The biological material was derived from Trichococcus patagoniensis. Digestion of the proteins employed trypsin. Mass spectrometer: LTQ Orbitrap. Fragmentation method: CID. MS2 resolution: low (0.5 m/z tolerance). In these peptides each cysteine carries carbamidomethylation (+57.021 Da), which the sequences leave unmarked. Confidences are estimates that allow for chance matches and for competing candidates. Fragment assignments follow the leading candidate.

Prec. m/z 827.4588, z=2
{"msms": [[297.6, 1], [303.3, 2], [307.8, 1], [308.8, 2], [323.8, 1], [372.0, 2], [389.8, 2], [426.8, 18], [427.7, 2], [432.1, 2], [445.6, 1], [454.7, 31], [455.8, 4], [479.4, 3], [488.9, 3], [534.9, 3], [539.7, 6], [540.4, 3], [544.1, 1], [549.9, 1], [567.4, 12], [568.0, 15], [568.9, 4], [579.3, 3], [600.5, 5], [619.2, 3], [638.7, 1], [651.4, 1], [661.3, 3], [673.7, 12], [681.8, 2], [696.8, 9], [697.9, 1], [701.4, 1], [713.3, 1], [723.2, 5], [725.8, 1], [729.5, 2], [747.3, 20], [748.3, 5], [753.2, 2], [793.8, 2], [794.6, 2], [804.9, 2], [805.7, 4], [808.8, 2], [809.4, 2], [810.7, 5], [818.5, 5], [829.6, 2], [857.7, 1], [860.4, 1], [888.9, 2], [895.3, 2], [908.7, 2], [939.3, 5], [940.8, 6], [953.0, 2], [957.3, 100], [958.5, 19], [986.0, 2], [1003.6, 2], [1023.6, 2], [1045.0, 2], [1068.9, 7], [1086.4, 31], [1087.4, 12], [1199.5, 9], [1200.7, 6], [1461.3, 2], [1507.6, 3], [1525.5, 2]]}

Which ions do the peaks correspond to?
| m/z | ion |
|---|---|
| 957.3 | y8 |
| 1086.4 | y9 |
| 747.3 | y6 |
| 958.5 | y8 isotope |
| 568.0 | b5 |
| 1087.4 | y9 isotope |
| 673.7 | y11^2+ |
| 1199.5 | y10 |
| 1200.7 | y10 isotope |
| 748.3 | y6 isotope |
| 818.5 | p-18^2+ |
| 723.2 | y12^2+ |
| 568.9 | b5 isotope |
| 1507.6 | b13 |
| 579.3 | y4 |
| 432.1 | y3 |
| 303.3 | y2 |

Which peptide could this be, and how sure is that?
* [Gln->pyro-Glu]-QPVFLEPLPAFERK (prob. 99%)